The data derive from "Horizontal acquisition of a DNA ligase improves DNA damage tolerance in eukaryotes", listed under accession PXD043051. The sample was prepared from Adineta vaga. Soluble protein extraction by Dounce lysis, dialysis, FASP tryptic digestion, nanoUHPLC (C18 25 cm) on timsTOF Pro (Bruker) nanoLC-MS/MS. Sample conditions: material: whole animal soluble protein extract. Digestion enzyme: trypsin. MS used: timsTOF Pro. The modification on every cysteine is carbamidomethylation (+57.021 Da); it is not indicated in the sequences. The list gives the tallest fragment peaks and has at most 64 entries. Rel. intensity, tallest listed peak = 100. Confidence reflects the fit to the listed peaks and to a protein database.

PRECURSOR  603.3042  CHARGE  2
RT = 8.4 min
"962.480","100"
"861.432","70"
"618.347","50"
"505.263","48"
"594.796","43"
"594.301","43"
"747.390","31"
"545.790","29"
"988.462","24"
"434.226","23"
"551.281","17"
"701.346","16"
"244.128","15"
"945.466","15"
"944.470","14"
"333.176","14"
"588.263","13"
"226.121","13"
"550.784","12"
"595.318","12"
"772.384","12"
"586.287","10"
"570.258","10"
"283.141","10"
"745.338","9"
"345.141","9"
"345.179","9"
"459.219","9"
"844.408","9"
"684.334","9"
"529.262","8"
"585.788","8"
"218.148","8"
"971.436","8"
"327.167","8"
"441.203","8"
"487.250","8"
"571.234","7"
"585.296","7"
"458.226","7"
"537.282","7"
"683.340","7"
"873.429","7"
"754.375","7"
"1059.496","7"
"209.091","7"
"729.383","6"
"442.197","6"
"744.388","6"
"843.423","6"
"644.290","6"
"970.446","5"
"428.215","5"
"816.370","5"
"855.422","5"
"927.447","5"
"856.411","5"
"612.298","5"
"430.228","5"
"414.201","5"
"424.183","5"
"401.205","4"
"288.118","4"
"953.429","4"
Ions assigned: nothing assigned
Likeliest peptide: no confident match